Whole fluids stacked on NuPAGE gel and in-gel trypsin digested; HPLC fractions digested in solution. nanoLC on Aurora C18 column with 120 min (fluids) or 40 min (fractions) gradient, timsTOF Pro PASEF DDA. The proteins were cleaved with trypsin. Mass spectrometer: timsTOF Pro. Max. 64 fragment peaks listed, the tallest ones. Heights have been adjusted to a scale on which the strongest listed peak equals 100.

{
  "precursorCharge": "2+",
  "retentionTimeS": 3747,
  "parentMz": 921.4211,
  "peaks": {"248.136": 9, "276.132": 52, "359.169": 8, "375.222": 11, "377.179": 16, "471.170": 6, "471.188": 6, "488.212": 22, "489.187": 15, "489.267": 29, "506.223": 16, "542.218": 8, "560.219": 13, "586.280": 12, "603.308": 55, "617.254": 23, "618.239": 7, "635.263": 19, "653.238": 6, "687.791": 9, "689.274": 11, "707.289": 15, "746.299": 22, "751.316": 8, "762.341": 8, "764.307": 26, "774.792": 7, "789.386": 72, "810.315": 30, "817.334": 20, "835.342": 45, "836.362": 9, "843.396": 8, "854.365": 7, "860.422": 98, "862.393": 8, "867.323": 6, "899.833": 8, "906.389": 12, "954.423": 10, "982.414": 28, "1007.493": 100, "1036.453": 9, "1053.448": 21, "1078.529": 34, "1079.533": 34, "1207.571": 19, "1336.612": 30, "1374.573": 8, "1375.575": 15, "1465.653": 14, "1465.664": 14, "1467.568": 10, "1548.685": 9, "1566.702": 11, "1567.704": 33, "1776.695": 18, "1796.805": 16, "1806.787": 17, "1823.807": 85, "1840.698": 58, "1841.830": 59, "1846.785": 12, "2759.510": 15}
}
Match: FQTEEEAFAWNNEVK, 0.99
Mods: none | Elemental formula: C83H116N20O28
Assignments: 248.14: a2, 276.13: b2, 359.17: b3-H2O, 375.22: y3, 377.18: b3, 488.21: b4-H2O, 489.27: y4, 506.22: b4, 586.28: y5-NH3, 603.31: y5, 617.25: b5-H2O, 618.24: b5-NH3, 635.26: b5, 746.30: b6-H2O, 764.31: b6, 789.39: y6, 817.33: b7-H2O, 835.34: b7, 843.40: y7-NH3, 860.42: y7, 954.42: a8, 982.41: b8, 1007.49: y8, 1053.45: b9, 1078.53: y9, 1079.53: y9 iso1, 1207.57: y10, 1336.61: y11, 1465.66: y12, 1548.69: y13-H2O, 1566.70: y13, 1841.83: prec